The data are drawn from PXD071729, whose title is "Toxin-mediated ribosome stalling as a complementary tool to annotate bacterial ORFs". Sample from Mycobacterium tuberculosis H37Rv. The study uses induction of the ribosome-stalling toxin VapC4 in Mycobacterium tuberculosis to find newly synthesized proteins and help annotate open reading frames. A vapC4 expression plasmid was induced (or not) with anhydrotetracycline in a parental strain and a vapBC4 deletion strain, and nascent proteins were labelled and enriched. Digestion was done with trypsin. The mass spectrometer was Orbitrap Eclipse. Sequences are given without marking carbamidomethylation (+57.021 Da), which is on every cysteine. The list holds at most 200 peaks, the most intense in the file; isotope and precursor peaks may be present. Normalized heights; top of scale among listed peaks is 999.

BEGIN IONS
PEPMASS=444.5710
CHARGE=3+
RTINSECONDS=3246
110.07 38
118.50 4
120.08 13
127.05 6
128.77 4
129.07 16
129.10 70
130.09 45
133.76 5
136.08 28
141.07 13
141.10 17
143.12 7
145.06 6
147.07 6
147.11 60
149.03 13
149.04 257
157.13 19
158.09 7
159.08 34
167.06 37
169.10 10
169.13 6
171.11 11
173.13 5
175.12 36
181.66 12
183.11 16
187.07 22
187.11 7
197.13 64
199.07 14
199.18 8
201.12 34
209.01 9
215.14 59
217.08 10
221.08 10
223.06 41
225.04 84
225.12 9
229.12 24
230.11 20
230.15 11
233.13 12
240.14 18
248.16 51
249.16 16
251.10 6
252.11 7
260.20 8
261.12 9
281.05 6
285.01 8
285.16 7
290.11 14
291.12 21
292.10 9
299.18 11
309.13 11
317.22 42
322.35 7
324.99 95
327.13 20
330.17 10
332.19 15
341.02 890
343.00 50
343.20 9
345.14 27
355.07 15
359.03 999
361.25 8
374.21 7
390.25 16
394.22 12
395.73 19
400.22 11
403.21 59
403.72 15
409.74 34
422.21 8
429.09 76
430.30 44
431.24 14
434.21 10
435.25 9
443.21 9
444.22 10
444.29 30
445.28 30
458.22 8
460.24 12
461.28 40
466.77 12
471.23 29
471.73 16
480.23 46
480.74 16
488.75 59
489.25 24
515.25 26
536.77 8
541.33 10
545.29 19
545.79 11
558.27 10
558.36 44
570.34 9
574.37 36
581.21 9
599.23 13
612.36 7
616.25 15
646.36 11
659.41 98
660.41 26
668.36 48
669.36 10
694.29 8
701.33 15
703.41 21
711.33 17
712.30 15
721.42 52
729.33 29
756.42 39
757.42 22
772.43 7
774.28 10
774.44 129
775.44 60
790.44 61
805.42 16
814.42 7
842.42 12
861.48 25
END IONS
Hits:
* ELIGNHGSYLTK, 0.90
Mods: none
Molecular formula: C59H94N16O19
Calculated mass: 1330.6881 Da
Share of listed intensity explained: 14%
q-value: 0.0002
Order not fixed by the main ion series: E1-L2, G7-Y9
Annotation:
- y1 +K, 147.11
- y2 +T, 248.16
- y3 +L, 361.25
- y6 +GSY, 668.36
- y7 +H, 805.42
- y7^2, 403.21
- y8^2 +N, 460.24
- y9^2 +G, 488.75
- y10^2 +I, 545.29
- y1-18, 129.10
- y1-17, 130.09
- y2-18, 230.15
- y9-17^2, 480.23
- y10-17^2, 536.77
- b2-18, 225.12
- a2, 215.14
- immonium H, 110.07
- immonium Y, 136.08
- y2 13C, 249.16
- y7^2 13C, 403.72
- y9-17^2 13C, 480.74
- y9^2 13C, 489.25
- y6 13C, 669.36
Looks chimeric with: IDTQIGIK/2 at m/z 444.26, with b2 229.12, y2 260.20, y3 317.22, b3 330.17, y4 430.30, b4 458.22, y5 558.36, y6 659.41, y7 774.44